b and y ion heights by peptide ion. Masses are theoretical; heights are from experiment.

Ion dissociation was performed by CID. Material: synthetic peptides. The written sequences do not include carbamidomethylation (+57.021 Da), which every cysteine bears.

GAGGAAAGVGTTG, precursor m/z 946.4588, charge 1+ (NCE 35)
(314.146 2) <b5>
(385.183 7) <b6>
(434.225 4) <y5>
(456.220 18) <b7>
(491.246 27) <y6>
(513.242 22) <b8>
(562.283 44) <y7>
(612.310 98) <b9>
(633.320 29) <y8>
(669.331 31) <b10>
(704.357 9) <y9>
(761.379 9) <y10>
(770.379 33) <b11>
(818.400 29) <y11>
(871.427 100) <b12>
(889.437 2) <y12>

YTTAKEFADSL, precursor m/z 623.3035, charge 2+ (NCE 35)
(219.134 14) <y2>
(265.118 18) <b2>
(334.161 10) <y3>
(347.674 2) <b6 2+>
(366.166 2) <b3>
(405.198 8) <y4>
(437.203 6) <b4>
(491.248 10) <y9 2+>
(514.240 14) <b9 2+>
(552.266 14) <y5>
(557.756 100) <b10 2+>
(565.298 12) <b5>
(681.309 8) <y6>
(694.341 10) <b6>
(809.404 20) <y7>
(841.409 34) <b7>
(880.441 14) <y8>
(912.446 40) <b8>
(981.489 74) <y9>
(1027.473 46) <b9>
(1082.536 4) <y10>
(1114.505 16) <b10>

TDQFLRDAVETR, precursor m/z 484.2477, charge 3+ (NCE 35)
(175.119 1) <y1>
(217.082 21) <b2>
(252.642 6) <y4 2+>
(276.167 22) <y2>
(345.140 8) <b3>
(345.674 2) <y6 2+>
(381.201 16) <b6 2+>
(405.209 47) <y3>
(423.725 24) <y7 2+>
(438.714 8) <b7 2+>
(474.233 34) <b8 2+>
(480.267 2) <y8 2+>
(492.209 4) <b4>
(504.278 45) <y4>
(523.767 21) <b9 2+>
(553.801 46) <y9 2+>
(575.315 6) <y5>
(588.288 7) <b10 2+>
(605.293 4) <b5>
(617.831 100) <y10 2+>
(638.812 1) <b11 2+>
(675.344 13) <y11 2+>
(690.342 14) <y6>
(761.394 2) <b6>
(876.421 1) <b7>
(947.458 8) <b8>
(959.527 1) <y8>

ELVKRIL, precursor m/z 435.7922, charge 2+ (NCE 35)
(243.134 40) <b2>
(314.729 60) <y5 2+>
(370.245 100) <b6 2+>
(371.271 80) <y6 2+>
(401.287 60) <y3>
(529.382 80) <y4>
(628.450 100) <y5>

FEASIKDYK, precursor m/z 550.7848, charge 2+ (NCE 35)
(277.118 9) <b2>
(310.176 73) <y2>
(348.155 2) <b3>
(412.729 8) <y7 2+>
(425.203 3) <y3>
(477.732 2) <b8 2+>
(666.382 3) <y5>
(676.366 2) <b6>
(753.414 7) <y6>
(791.393 100) <b7>
(824.451 22) <y7>
(953.494 2) <y8>
(954.457 4) <b8>

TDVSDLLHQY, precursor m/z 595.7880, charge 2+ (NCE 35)
(182.081 9) <y1>
(217.082 28) <b2>
(310.140 9) <y2>
(316.150 23) <b3>
(403.182 10) <b4>
(438.217 2) <y7 2+>
(441.222 2) <b8 2+>
(447.199 97) <y3>
(487.751 25) <y8 2+>
(505.251 27) <b9 2+>
(518.209 15) <b5>
(545.264 3) <y9 2+>
(560.283 54) <y4>
(631.293 25) <b6>
(673.367 23) <y5>
(744.377 46) <b7>
(788.394 36) <y6>
(875.426 100) <y7>
(881.436 15) <b8>
(974.494 56) <y8>
(1009.495 17) <b9>
(1089.521 2) <y9>

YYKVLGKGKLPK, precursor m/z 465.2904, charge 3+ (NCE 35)
(147.113 18) <y1>
(228.118 8) <b3 2+>
(243.176 3) <y4 2+>
(244.166 13) <y2>
(271.687 8) <y5 2+>
(327.134 15) <b2>
(335.734 3) <y6 2+>
(357.250 5) <y3>
(364.245 5) <y7 2+>
(420.787 10) <y8 2+>
(426.753 18) <b7 2+>
(455.229 8) <b3>
(470.321 5) <y9 2+>
(485.345 3) <y4>
(519.311 5) <b9 2+>
(534.369 100) <y10 2+>
(542.366 33) <y5>
(554.297 8) <b4>
(575.853 87) <b10 2+>
(615.900 33) <y11 2+>
(624.379 18) <b11 2+>
(667.381 31) <b5>
(670.461 3) <y6>
(727.482 5) <y7>

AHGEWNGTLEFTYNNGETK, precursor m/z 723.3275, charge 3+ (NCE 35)
(248.160 11) <y2>
(377.203 5) <y3>
(395.167 5) <b4>
(413.190 5) <y7 2+>
(427.183 9) <b8 2+>
(434.225 18) <y4>
(463.714 18) <y8 2+>
(483.725 12) <b9 2+>
(537.249 34) <y9 2+>
(548.267 66) <y5>
(581.247 4) <b5>
(601.770 18) <y10 2+>
(621.781 67) <b11 2+>
(658.312 29) <y11 2+>
(662.310 71) <y6>
(672.304 100) <b12 2+>
(695.290 29) <b6>
(708.836 14) <y12 2+>
(737.346 8) <y13 2+>
(752.311 4) <b7>
(753.836 21) <b13 2+>
(794.368 1) <y14 2+>
(810.857 26) <b14 2+>
(825.374 94) <y7>
(853.359 26) <b8>
(867.879 31) <b15 2+>
(887.408 10) <y15 2+>
(896.390 14) <b16 2+>
(926.421 73) <y8>
(951.929 30) <y16 2+>
(960.911 80) <b17 2+>
(966.443 30) <b9>
(980.440 2) <y17 2+>
(1011.435 43) <b18 2+>
(1048.969 2) <y18 2+>
(1073.490 39) <y9>
(1095.485 43) <b10>
(1202.532 22) <y10>
(1242.554 6) <b11>
(1315.616 2) <y11>
(1343.601 2) <b12>

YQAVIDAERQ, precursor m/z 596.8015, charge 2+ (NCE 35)
(292.129 45) <b2>
(303.178 12) <y2>
(363.166 32) <b3>
(415.722 10) <y7 2+>
(432.220 11) <y3>
(451.241 4) <y8 2+>
(462.235 28) <b4>
(503.257 15) <y4>
(515.270 11) <y9 2+>
(523.767 56) <b9 2+>
(575.319 23) <b5>
(618.284 47) <y5>
(690.346 8) <b6>
(731.368 76) <y6>
(761.383 4) <b7>
(830.437 44) <y7>
(890.425 7) <b8>
(901.474 100) <y8>
(1029.532 5) <y9>
(1046.526 38) <b9>

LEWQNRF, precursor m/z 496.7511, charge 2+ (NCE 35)
(166.086 30) <y1>
(243.134 20) <b2>
(322.187 30) <y2>
(375.688 100) <y5 2+>
(414.212 40) <b6 2+>
(750.368 70) <y5>

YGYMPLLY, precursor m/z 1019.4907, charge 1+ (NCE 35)
(295.165 2) <y2>
(384.155 4) <b3>
(505.302 65) <y4>
(515.196 3) <b4>
(612.249 2) <b5>
(636.343 8) <y5>
(725.333 19) <b6>
(799.406 2) <y6>
(838.417 100) <b7>

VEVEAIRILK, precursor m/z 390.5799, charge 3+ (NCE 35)
(229.118 14) <b2>
(357.255 2) <y6 2+>
(421.777 4) <y7 2+>
(471.311 100) <y8 2+>
(535.832 19) <y9 2+>

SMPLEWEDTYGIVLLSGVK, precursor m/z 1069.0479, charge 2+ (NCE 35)
(390.235 4) <y4>
(503.319 4) <y5>
(558.259 2) <b5>
(616.403 10) <y6>
(715.471 14) <y7>
(744.339 2) <b6>
(790.422 8) <y14 2+>
(828.555 5) <y8>
(854.943 4) <y15 2+>
(873.381 3) <b7>
(885.577 21) <y9>
(960.012 100) <y17 2+>
(988.408 3) <b8>
(1025.532 3) <y18 2+>
(1048.640 8) <y10>
(1089.456 1) <b9>
(1149.688 7) <y11>
(1252.519 4) <b10>
(1264.715 11) <y12>
(1309.541 2) <b11>
(1393.757 13) <y13>
(1422.625 4) <b12>
(1521.693 4) <b13>
(1579.837 15) <y14>
(1634.777 1) <b14>
(1708.879 4) <y15>
(1747.861 2) <b15>
(1834.893 2) <b16>
(1990.983 1) <b18>

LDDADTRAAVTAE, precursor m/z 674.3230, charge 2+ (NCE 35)
(219.098 7) <y2>
(229.118 1) <b2>
(320.145 25) <y3>
(344.145 3) <b3>
(409.722 1) <y8 2+>
(415.182 3) <b4>
(419.214 14) <y4>
(429.701 2) <b8 2+>
(465.220 2) <b9 2+>
(467.235 1) <y9 2+>
(490.251 3) <y5>
(502.754 2) <y10 2+>
(514.754 4) <b10 2+>
(530.209 6) <b5>
(560.267 3) <y11 2+>
(561.288 5) <y6>
(565.278 16) <b11 2+>
(600.796 43) <b12 2+>
(617.781 3) <y12 2+>
(631.257 4) <b6>
(717.389 3) <y7>
(787.358 8) <b7>
(818.437 9) <y8>
(858.395 9) <b8>
(929.432 30) <b9>
(933.464 4) <y9>
(1004.501 3) <y10>
(1028.501 100) <b10>
(1119.528 3) <y11>
(1129.548 25) <b11>
(1200.585 5) <b12>